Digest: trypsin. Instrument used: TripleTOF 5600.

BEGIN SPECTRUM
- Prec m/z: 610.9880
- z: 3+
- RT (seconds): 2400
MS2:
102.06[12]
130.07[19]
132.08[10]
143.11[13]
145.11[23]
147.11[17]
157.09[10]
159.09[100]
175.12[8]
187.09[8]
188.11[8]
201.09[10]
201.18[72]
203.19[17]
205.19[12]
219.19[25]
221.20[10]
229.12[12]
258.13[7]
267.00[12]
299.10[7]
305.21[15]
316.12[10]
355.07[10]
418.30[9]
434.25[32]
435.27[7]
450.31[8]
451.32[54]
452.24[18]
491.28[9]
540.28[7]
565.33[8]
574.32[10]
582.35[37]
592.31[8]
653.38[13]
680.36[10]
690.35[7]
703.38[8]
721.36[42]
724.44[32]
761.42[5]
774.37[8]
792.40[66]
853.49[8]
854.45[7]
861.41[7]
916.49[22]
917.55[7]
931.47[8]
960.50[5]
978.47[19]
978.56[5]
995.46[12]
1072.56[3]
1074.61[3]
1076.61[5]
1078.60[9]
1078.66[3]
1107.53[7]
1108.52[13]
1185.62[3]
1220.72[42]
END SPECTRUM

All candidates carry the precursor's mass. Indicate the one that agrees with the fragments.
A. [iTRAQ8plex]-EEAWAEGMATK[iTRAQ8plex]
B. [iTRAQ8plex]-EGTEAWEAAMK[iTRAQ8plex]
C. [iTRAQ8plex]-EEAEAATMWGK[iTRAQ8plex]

Which one? B, [iTRAQ8plex]-EGTEAWEAAMK[iTRAQ8plex]. Matches among the b and y ions: 2 for A, 11 for B and 2 for C.

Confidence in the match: confident, 99%
Peak assignments:
  451.32 y1 +K[iTRAQ8plex]
  582.35 y2 +M
  653.38 y3 +A
  724.44 y4 +A
  853.49 y5 +E
  434.25 b1 +[iTRAQ8plex]-E
  491.28 b2 +G
  721.36 b4 +TE
  792.40 b5 +A
  978.47 b6 +W
  1107.53 b7 +E
  565.33 y2-NH3
  690.35 y10-H2O^2
  574.32 b3-H2O
  159.09 imm(W)
  305.21 intact tag